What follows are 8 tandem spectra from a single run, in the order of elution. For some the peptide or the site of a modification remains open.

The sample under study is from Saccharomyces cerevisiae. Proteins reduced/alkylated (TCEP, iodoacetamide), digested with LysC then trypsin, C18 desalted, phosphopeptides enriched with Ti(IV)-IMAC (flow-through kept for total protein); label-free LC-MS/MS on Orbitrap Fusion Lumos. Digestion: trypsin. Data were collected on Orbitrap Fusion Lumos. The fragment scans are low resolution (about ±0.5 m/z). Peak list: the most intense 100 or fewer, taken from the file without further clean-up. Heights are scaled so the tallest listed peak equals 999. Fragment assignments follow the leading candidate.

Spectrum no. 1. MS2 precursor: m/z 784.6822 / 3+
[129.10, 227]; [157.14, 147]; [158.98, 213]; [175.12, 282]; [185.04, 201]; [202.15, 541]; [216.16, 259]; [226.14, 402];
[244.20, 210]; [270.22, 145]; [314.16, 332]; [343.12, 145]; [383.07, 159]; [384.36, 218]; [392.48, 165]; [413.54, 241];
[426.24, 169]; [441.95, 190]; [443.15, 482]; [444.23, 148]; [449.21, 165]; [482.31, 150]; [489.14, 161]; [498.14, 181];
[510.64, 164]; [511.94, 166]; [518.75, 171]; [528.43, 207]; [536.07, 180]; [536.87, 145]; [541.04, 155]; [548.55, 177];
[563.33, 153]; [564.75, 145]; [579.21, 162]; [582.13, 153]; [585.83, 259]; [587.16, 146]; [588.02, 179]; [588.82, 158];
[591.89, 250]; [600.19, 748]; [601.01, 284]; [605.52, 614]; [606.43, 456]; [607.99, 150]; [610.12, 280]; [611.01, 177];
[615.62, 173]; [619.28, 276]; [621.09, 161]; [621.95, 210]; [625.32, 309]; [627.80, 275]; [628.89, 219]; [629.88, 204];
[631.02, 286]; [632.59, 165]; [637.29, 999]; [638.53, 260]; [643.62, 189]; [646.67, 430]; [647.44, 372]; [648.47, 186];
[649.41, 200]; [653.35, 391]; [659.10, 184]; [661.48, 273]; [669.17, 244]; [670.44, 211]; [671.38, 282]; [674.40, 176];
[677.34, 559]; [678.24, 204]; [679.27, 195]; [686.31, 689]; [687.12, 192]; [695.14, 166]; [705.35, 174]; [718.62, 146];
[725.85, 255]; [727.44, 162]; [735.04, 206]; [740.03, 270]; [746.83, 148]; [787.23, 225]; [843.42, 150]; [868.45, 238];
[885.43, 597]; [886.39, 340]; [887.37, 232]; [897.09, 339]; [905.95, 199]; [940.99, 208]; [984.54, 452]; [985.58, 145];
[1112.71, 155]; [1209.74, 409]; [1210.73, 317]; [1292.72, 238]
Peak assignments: y1 = 175.12, y5 = 670.44, y7 = 885.43, y8 = 984.54, y9 = 1112.71, y10 = 1209.74, y10^2 = 605.52, b2 = 202.15, b11^2 = 621.09, y1-H2O = 157.14, y5-NH3 = 653.35, y7-NH3 = 868.45, y11-H3PO4 = 1292.72, y13-H3PO4^2 = 740.03, b3-NH3 = 314.16, a6 = 619.28, y7 isotope = 886.39, y8 isotope = 985.58, y10 isotope = 1210.73
Proposed sequence: SNENTTESVT(+79.97)PQVTNEQHTR
Assignment confidence: more likely than not
Other candidates: SNENTTES(+79.97)VTPQVTNEQHTR (less likely); SNENT(+79.97)TESVTPQVTNEQHTR (less likely)
Too few site-determining ions to place the modification firmly.
Protein match: Phosphatidylinositol 4,5-bisphosphate-binding protein SLM2 (SLM2, P53955); Location: 579-598; Taxon: Saccharomyces cerevisiae

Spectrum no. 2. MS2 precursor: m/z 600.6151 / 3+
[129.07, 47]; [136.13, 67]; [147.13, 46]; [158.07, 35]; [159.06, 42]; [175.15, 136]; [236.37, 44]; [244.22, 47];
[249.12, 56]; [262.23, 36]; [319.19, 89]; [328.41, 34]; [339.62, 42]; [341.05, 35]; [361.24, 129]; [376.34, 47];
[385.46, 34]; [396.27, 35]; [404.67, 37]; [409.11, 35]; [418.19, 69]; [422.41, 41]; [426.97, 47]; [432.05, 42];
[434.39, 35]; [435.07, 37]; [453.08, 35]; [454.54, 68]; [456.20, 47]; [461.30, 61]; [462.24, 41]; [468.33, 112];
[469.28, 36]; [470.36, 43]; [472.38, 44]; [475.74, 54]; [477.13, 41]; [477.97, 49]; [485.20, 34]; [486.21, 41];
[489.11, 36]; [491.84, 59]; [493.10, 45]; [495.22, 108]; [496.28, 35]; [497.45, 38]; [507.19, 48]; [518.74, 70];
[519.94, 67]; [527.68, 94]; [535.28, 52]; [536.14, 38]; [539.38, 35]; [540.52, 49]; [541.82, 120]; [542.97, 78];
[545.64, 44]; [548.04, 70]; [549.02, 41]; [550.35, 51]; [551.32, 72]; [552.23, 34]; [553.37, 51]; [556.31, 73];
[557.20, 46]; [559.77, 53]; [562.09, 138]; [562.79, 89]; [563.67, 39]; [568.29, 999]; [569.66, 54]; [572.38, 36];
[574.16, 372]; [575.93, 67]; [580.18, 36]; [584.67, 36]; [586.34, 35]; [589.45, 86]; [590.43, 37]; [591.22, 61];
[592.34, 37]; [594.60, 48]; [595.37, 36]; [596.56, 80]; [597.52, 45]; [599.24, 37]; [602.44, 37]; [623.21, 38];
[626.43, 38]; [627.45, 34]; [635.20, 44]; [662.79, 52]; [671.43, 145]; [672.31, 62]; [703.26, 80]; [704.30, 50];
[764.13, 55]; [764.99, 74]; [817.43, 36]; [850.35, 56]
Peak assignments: y1 = 175.15, y3 = 361.24, y5 = 589.45, y6 = 703.26, y7 = 850.35, b2 = 159.06, b6-H3PO4^2 = 319.19, b12-H3PO4^2 = 671.43, y5 isotope = 590.43
Proposed sequence: GTRRPS(+79.97)NTFNLDADR
Assignment confidence: about even
Other candidates: GT(+79.97)RRPSNTFNLDADR (less likely); GTRRPSNT(+79.97)FNLDADR (less likely)
Too few site-determining ions to place the modification firmly.
Protein match: Low-affinity phosphate transporter PHO91 (PHO91, P27514); Location: 290-304; Taxon: Saccharomyces cerevisiae

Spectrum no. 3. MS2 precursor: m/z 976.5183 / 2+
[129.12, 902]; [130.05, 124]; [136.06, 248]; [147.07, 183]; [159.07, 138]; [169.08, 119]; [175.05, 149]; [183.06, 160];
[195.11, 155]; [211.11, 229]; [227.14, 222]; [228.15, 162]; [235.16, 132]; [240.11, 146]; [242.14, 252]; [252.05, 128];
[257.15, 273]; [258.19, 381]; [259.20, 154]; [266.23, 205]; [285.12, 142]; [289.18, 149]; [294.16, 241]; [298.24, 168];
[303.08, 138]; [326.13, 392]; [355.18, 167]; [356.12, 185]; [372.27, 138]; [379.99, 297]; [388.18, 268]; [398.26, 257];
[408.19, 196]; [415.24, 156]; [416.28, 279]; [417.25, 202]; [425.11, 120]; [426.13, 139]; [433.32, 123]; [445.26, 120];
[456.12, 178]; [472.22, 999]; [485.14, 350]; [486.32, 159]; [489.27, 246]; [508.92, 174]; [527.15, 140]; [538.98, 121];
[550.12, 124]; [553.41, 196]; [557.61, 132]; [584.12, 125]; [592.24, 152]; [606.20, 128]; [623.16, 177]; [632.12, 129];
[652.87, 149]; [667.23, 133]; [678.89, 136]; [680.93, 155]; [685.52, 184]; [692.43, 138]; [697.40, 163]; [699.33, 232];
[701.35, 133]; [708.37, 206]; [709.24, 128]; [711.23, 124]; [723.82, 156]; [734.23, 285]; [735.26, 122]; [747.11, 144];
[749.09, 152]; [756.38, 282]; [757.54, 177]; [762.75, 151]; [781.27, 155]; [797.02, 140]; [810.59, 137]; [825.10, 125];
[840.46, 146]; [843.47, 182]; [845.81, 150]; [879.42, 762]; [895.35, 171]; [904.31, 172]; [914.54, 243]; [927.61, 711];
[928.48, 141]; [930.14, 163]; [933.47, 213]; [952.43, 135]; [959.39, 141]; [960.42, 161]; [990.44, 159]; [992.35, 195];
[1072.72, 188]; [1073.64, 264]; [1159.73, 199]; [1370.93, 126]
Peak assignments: y3 = 388.18, y4 = 489.27, y6 = 699.33, y7 = 756.38, y8 = 843.47, y9 = 914.54, y12 = 1159.73, y14^2 = 685.52, b2 = 175.05, b3 = 303.08, b4 = 416.28, y1-H2O = 129.12, y2-H2O = 257.15, y2-NH3 = 258.19, y4-NH3 = 472.22, b3-H2O = 285.12, b4-H2O = 398.26, b5-H3PO4 = 485.14, y1 or a2 = 147.07, b9-H2O or y18^2 = 933.47, p-H3PO4^2 = 927.61, y7 isotope = 757.54
Proposed sequence: SSKIS(+79.97)PLSASASGPLTLQK
Assignment confidence: highly likely
Other candidates: none close
Modifications: phosphorylation on S5; Monoisotopic mass: 1951.0027 Da; Precursor error: +9.9 ppm; Protein match: Transcription factor RLM1 (RLM1, Q12224); Location: 370-388; Taxon: Saccharomyces cerevisiae

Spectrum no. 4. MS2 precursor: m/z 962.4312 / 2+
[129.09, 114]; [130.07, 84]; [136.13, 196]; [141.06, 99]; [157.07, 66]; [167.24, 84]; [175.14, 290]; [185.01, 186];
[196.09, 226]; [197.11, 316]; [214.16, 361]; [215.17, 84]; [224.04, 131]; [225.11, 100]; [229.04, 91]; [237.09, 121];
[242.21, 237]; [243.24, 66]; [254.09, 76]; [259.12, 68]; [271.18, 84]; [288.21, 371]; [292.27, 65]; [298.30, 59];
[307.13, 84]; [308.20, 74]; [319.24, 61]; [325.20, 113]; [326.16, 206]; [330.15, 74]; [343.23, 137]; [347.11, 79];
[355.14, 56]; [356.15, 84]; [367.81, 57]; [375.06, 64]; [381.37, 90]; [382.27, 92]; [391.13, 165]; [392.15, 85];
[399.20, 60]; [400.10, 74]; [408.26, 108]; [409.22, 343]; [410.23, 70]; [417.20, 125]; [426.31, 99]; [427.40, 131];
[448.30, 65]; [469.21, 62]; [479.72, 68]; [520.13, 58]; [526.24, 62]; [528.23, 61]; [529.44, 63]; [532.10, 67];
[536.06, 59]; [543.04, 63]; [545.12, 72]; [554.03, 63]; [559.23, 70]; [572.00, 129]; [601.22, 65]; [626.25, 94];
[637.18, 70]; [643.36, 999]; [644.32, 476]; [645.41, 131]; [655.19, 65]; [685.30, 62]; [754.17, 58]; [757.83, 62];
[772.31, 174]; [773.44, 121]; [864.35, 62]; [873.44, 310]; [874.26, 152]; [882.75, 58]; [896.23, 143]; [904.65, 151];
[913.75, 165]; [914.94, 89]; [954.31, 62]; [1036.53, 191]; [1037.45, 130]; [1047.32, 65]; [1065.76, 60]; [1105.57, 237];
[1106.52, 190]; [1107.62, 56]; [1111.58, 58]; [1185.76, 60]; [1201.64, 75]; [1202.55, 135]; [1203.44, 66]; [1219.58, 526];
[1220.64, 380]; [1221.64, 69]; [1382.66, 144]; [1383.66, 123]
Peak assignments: y1 = 175.14, y2 = 288.21, y3 = 417.20, y5 = 643.36, y6 = 772.31, y7 = 873.44, y8 = 1036.53, b2 = 242.21, b3 = 343.23, y1-H2O = 157.07, y2-NH3 = 271.18, y3-H2O = 399.20, y4-H2O = 528.23, y5-NH3 = 626.25, y9-H3PO4 = 1105.57, y10-H3PO4 = 1219.58, y11-H3PO4 = 1382.66, b3-H2O = 325.20, b3-NH3 = 326.16, b4-H2O = 426.31, a2 = 214.16, p-H3PO4^2 = 913.75, imm(Y) = 136.13, y5 isotope = 644.32, y7 isotope = 874.26, y8 isotope = 1037.45, y9-H3PO4 isotope = 1106.52, y10-H3PO4 isotope = 1220.64, y11-H3PO4 isotope = 1383.66
Proposed sequence: QLTTYNS(+79.97)YTEPEELR
Assignment confidence: almost certain
Other candidates: none close
Modifications: phosphorylation on S7; Monoisotopic mass: 1922.8299 Da; Precursor error: +9.3 ppm; Protein match: Protein FMP27, mitochondrial (FMP27, Q06179); Location: 2614-2628; Taxon: Saccharomyces cerevisiae

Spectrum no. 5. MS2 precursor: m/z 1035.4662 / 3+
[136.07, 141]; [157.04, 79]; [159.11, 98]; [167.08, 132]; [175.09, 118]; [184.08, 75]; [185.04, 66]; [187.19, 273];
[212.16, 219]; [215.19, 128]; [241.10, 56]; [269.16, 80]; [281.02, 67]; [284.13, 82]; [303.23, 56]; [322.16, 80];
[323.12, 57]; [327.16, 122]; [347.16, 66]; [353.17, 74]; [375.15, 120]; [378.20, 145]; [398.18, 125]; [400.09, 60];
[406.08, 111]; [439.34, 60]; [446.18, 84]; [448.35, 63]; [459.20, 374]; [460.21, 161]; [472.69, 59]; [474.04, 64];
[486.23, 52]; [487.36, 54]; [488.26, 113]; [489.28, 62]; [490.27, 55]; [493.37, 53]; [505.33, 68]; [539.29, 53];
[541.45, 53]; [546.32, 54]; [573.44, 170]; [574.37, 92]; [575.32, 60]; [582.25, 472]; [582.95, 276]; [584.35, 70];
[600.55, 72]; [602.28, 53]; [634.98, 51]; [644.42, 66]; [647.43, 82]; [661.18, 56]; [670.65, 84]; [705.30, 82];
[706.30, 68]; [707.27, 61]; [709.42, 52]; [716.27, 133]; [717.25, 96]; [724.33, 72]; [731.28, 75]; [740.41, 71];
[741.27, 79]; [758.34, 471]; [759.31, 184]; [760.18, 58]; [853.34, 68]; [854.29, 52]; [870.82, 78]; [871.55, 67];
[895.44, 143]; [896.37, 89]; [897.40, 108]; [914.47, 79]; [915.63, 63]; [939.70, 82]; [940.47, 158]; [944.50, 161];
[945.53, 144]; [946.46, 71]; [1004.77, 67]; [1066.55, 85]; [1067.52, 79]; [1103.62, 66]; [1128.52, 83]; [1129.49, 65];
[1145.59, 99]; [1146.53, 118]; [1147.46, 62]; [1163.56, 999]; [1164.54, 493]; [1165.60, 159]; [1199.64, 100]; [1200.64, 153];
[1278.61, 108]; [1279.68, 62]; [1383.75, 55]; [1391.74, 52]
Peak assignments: y1 = 175.09, y2 = 322.16, y3 = 459.20, y6 = 758.34, y7 = 895.44, y7^2 = 448.35, y8^2 = 505.33, y9 = 1066.55, y10 = 1163.56, y10^2 = 582.25, y11 = 1278.61, y12 = 1391.74, y20^2 = 1199.64, b2 = 215.19, y6-H2O = 740.41, y10-H2O = 1145.59, y10-NH3 = 1146.53, b3-H3PO4 = 284.13, b4-H3PO4 = 398.18, b7-H3PO4 = 724.33, b8-H3PO4 = 871.55, b10-H3PO4 = 1128.52, a2 = 187.19, imm(Y) = 136.07, y6 isotope = 759.31, y7 isotope = 896.37, b10-H3PO4 isotope = 1129.49, y10-NH3 isotope = 1147.46, y10 isotope = 1164.54, y11 isotope = 1279.68
Proposed sequence: TLS(+79.97)NPNDFQEPNYLLDPGNHPSDHFR
Assignment confidence: highly likely
Other candidates: none close
Modifications: phosphorylation on S3; Monoisotopic mass: 3103.3461 Da; Precursor error: +9.9 ppm; Protein match: Dihydrosphingosine 1-phosphate phosphatase LCB3 (LCB3, P47013); Location: 16-41; Taxon: Saccharomyces cerevisiae

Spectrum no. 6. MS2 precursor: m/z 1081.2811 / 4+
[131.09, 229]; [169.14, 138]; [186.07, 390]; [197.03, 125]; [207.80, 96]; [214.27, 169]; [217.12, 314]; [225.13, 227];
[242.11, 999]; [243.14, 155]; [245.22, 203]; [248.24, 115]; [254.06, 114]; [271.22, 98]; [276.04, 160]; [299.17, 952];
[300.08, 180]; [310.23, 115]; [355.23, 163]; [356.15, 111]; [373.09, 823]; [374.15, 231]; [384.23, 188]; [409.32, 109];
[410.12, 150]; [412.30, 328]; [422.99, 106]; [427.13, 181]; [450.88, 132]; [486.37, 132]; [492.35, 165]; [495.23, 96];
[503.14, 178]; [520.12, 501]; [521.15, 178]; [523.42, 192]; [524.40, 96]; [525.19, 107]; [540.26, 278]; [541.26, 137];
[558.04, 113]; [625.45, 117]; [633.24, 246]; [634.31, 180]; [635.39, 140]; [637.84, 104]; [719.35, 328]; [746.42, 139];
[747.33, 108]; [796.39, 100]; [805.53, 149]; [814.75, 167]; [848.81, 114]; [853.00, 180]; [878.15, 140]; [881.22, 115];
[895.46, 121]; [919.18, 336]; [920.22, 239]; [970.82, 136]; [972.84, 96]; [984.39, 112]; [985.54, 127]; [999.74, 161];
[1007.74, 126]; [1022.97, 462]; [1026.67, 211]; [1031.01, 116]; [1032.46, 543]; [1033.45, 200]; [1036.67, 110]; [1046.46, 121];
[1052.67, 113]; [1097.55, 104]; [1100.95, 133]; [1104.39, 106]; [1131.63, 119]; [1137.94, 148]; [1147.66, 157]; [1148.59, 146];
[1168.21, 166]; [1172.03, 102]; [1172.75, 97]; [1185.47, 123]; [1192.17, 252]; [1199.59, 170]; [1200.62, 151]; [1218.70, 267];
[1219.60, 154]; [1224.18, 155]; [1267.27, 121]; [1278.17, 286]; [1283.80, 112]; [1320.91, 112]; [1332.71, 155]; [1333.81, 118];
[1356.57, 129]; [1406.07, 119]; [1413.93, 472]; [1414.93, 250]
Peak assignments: y2 = 276.04, y4 = 503.14, y6 = 719.35, y9 = 1032.46, y10 = 1147.66, y11 = 1218.70, y12 = 1332.71, y24^2 = 1413.93, b2 = 242.11, b3 = 355.23, b4 = 412.30, b5 = 540.26, y21-H3PO4^2 = 1172.03, b2-NH3 = 225.13, a4 = 384.23, y9 isotope = 1033.45, y11 isotope = 1219.60
Proposed sequence: IQIGQIPFQFILPEQERNDDSKS(+79.97)PENADIAESEINTR
Assignment confidence: highly likely
Other candidates: IQIGQIPFQFILPEQERNDDS(+79.97)KSPENADIAESEINTR (less likely)
Too few site-determining ions to place the modification firmly.
Modifications: phosphorylation on S23; Monoisotopic mass: 4321.0540 Da; Precursor error: +9.5 ppm; Protein match: Pre-rRNA-processing protein FHL1 (FHL1, P39521); Location: 371-407; Taxon: Saccharomyces cerevisiae

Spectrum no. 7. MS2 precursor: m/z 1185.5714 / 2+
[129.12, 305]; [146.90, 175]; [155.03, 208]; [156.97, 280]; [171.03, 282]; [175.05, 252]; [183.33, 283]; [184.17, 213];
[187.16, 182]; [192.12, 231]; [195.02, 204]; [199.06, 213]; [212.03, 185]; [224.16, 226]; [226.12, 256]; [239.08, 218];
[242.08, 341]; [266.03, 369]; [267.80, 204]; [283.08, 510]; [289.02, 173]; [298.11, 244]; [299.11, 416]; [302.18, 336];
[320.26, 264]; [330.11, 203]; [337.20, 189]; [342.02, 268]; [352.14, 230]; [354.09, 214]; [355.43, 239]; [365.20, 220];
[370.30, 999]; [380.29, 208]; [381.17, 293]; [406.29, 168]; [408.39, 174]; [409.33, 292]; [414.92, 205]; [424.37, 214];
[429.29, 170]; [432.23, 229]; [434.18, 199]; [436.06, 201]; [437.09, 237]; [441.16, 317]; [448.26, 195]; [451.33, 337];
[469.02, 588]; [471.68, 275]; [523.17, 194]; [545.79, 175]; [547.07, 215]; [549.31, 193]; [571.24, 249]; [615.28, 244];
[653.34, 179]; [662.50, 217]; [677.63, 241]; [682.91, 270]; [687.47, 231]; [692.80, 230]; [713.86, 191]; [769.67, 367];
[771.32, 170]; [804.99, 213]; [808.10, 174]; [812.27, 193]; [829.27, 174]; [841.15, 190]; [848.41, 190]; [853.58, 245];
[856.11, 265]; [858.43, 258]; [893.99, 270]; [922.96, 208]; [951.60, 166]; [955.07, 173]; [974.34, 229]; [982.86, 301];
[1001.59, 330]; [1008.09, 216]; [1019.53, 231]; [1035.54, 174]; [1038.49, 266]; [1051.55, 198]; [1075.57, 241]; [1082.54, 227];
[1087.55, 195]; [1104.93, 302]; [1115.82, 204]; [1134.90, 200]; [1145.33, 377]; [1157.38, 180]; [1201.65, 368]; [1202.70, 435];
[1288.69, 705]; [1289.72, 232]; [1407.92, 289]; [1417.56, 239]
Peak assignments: y1 = 175.05, y2 = 289.02, y3 = 436.06, y4 = 549.31, y10 = 1201.65, y11 = 1288.69, y12 = 1417.56, y16^2 = 951.60, b3 = 299.11, b4 = 370.30, b5 = 469.02, b10 = 1082.54, y9-NH3 = 1087.55, b4-H2O = 352.14, b5-H2O = 451.33, b6-NH3 = 615.28, a5 = 441.16, a7 = 771.32, a2 or y1-H2O = 156.97, y11 isotope = 1289.72
Proposed sequence: SPNAVYS(+79.97)PGESPLNTVQLFNR
Assignment confidence: highly likely
Other candidates: none close
Modifications: phosphorylation on S7; Monoisotopic mass: 2369.1053 Da; Precursor error: +9.7 ppm; Protein match: MAP kinase kinase kinase SSK2 (SSK2, P53599); Location: 68-88; Taxon: Saccharomyces cerevisiae

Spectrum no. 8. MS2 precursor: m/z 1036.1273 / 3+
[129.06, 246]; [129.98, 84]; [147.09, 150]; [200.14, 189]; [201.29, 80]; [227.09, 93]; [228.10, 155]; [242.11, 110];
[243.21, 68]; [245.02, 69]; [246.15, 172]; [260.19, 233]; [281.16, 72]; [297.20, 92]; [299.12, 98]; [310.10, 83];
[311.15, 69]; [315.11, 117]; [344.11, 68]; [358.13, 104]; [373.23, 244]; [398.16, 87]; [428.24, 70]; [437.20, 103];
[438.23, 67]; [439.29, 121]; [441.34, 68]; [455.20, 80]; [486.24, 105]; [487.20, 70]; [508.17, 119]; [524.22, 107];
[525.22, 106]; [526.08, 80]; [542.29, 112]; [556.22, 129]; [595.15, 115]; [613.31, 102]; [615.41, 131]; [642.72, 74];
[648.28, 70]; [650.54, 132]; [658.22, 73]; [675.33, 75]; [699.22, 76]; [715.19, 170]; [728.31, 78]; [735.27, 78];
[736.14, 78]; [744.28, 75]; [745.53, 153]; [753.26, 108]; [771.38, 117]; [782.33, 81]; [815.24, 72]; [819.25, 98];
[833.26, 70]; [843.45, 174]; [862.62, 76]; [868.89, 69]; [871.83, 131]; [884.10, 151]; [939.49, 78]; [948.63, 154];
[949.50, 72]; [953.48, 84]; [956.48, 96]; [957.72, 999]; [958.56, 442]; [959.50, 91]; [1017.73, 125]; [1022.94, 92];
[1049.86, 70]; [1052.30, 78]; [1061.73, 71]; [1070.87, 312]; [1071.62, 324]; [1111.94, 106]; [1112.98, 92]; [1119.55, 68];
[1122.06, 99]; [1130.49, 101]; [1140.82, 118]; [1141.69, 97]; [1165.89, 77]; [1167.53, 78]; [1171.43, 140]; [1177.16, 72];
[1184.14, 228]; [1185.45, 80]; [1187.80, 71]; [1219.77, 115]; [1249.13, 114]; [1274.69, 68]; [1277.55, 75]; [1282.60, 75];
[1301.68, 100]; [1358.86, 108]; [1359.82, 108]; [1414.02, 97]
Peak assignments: y1 = 147.09, y2 = 260.19, y3 = 373.23, y5 = 615.41, y7 = 843.45, y8 = 958.56, y9 = 1071.62, y11 = 1301.68, y18^2 = 957.72, y20^2 = 1070.87, b3 = 246.15, b7 = 658.22, y1-H2O = 129.06, y24-H3PO4^2 = 1219.77, b3-H2O = 228.10, b4-H3PO4 = 315.11, y4 or a5 = 486.24, y8 isotope = 959.50
Proposed sequence: SGTS(+79.97)TGSAGT(+79.97)PEPGSGEKGDDIDLDELLLK
Assignment confidence: less likely
Other candidates: SGTSTGS(+79.97)AGT(+79.97)PEPGSGEKGDDIDLDELLLK (less likely); SGTST(+79.97)GSAGT(+79.97)PEPGSGEKGDDIDLDELLLK (less likely)
Too few site-determining ions to place the modification firmly.
Protein match: ISWI chromatin-remodeling complex ATPase ISW1 (ISW1, P38144); Location: 685-714; Taxon: Saccharomyces cerevisiae